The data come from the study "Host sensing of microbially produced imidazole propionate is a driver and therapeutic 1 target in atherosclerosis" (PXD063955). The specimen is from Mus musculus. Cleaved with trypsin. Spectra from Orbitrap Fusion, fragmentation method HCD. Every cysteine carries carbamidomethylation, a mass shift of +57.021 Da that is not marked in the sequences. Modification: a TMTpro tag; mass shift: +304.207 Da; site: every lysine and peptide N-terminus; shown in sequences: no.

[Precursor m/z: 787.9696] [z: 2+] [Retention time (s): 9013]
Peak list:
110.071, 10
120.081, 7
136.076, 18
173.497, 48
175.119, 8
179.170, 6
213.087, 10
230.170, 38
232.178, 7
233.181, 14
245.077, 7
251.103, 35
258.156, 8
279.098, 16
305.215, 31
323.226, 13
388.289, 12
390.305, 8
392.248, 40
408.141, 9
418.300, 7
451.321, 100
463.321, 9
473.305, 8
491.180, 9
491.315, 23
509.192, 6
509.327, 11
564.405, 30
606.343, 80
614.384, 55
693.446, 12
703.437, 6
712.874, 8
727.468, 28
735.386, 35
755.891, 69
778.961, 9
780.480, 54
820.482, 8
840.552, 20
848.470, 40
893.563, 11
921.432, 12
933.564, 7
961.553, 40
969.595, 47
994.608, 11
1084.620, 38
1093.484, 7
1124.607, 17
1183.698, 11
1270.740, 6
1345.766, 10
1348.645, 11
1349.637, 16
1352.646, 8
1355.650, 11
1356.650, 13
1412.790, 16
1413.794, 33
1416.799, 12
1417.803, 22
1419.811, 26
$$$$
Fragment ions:
451.321: y1
606.343: b3
614.384: y2
969.595: y5
848.470: b5
961.553: b6
392.248: b1
1084.620: y6
735.386: b4
305.215: whole tag
727.468: y3
491.315: b2
840.552: y4
136.076: immonium Y
1183.698: y7
463.321: a2
778.961: p-H2O^2
473.305: b2-H2O
245.077: int. N(deam)E
933.564: a6
Best match: SVN(deam)ELIYK (secure, 99%)
Modifications: deamidation on N3
Error: +2.2 ppm
Share of listed intensity explained: 48%
Bonds covered: 7 of 7
Protein: Large ribosomal subunit protein uL30 (Rpl7, P14148)
Residues: 171-178
Order not fixed by the main ion series: none